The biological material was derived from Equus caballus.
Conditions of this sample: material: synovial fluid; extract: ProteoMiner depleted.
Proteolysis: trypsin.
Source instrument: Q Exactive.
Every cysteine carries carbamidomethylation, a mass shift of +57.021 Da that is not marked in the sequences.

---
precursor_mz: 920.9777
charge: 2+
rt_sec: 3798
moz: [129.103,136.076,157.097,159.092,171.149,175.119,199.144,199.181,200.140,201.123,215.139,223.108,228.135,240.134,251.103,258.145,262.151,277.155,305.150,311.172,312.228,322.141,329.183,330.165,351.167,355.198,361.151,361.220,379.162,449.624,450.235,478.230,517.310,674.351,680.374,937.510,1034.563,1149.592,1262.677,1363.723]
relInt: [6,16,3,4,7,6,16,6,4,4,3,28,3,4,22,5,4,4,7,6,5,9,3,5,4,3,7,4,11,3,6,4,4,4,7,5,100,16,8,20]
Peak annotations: internal-GV-CO at 129.103; immonium Y at 136.076; internal-GV at 157.097; internal-VV-CO at 171.149; y1 at 175.119; internal-VV at 199.144; internal-VT at 201.123; internal-TL at 215.139; a2 at 223.108; internal-AGV at 228.135; internal-GVT-H2O at 240.134; b2 at 251.103; internal-GVT at 258.145; y2 at 262.151; internal-IY at 277.155; b3 at 322.141; internal-AGVT at 329.183; internal-TLD at 330.165; a4 at 351.167; internal-PSGI at 355.198; b4-H2O at 361.151; y3 at 361.220; b4 at 379.162; a5 at 450.235; b5 at 478.230; y5 at 517.310; b7-H2O at 674.351; y6 at 680.374; y9 at 937.510; y10 at 1034.563; y11 at 1149.592; y12 at 1262.677; y13 at 1363.723
Call: SYAGVTLDPSGIYGVVSR
Confidence: 0.99
Mods: none
Calculated monoisotopic mass: 1839.9367 Da
Mass error: +2.3 ppm
Bond coverage: 13 of 17
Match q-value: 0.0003
Protein match: Complement C5 (C5, A0A9L0RMF3)
Species: Equus caballus
Measured neutral mass: 1839.941 Da
Peptide ends: one end was not made by the enzyme